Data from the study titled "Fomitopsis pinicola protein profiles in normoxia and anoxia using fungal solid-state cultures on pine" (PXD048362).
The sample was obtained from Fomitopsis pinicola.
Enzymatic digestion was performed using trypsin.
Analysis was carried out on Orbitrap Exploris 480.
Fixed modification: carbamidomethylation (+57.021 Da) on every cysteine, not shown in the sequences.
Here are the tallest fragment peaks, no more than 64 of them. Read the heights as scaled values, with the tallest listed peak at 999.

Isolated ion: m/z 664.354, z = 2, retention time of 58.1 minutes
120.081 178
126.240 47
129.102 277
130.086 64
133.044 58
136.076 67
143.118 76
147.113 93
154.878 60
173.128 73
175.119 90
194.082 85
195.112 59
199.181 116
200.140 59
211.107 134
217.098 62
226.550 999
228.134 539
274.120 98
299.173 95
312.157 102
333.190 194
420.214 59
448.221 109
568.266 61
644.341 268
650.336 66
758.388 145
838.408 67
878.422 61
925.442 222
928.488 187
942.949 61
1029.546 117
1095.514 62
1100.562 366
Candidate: VQATGLNPVDWK 0.99
PTMs: none | Calculated monoisotopic mass: 1326.6932 Da | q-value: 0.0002 | Source protein: Enoyl reductase (ER) domain-containing protein (FOMPIDRAFT_1156177, S8EMH1) | Location: 37-48 | Measured neutral mass: 1326.693 Da | Order not shown by the fragments: V1-Q2, G5-L6, P8-V9
Fragment matches: y1-H2O = 129.102, y1-NH3 = 130.086, y1 = 147.113, a2 = 200.140, b2-NH3 = 211.107, b2 = 228.134, b3 = 299.173, internal PVD = 312.157, y2 = 333.190, y3 = 448.221, y5 = 644.341, y6 = 758.388, y8 = 928.488, y9 = 1029.546, y10 = 1100.562